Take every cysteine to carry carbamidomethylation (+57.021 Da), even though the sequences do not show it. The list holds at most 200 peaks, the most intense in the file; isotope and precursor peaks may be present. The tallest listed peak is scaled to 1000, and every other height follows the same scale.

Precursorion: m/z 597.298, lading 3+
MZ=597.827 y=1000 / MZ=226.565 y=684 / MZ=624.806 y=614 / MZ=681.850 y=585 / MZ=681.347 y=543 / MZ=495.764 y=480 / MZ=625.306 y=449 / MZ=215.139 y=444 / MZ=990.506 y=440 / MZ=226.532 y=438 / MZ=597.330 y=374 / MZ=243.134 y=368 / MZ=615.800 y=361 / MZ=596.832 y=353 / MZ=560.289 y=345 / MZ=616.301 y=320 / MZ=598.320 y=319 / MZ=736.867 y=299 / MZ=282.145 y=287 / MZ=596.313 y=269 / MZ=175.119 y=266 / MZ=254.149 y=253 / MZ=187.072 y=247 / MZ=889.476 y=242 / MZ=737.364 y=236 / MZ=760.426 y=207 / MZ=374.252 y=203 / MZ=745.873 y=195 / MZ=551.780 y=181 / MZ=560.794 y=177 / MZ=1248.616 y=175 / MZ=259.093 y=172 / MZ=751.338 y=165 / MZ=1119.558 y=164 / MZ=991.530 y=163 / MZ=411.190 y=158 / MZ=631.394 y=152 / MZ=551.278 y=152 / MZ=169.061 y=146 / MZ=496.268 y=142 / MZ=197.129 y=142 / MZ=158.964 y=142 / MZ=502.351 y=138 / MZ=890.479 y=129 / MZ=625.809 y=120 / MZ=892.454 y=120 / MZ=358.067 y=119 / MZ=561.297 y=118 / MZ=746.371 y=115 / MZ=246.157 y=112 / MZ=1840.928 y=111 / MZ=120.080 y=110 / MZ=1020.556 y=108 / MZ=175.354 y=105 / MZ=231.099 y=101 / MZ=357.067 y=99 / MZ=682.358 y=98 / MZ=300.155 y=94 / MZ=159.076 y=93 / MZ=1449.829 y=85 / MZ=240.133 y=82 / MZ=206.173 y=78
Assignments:
y1 +R 175.12
y2 +A 246.16
y3 +K 374.25
y4 +K 502.35
y5 +E 631.39
y6 +E 760.43
y7 +E 889.48
y8 +T 990.51
y8++ 495.76
y9 +E 1119.56
y9++ 560.29
y10 +E 1248.62
y10++ 624.81
y11++ +L 681.35
y12++ +E 745.87
b2 +EG 187.07
b3 +L 300.16
y9-H2O++ 551.28
y9-NH3++ 551.78
y10-H2O++ 615.80
y12-H2O++ 736.87
b2-H2O 169.06
b3-H2O 282.15
b4-H2O 411.19
a2 159.08
int(LE-CO) 215.14
int(ET) 231.10
int(LE) 243.13
int(EE) 259.09
y8++ M+1 496.27
y9++ M+1 560.79
y9++ M+2 561.30
y10-H2O++ M+1 616.30
y10++ M+1 625.31
y10++ M+2 625.81
y11++ M+1 681.85
y11++ M+2 682.36
y12-H2O++ M+1 737.36
y12++ M+1 746.37
y7 M+1 890.48
Top candidate: EGLELEETEEEKKAR
Match probability: 0.99
Modifications: none; Formula: C74H124N20O31; Theoretical neutral mass: 1788.8741 Da; Explained intensity: 65%; Cleavages seen: 13 of 14; Observed mass: 1788.872 Da

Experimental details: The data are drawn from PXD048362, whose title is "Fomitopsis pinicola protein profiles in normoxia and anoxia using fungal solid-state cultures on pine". Biological source: Fomitopsis pinicola. The digesting enzyme was trypsin. The mass spectrometer was Orbitrap Exploris 480.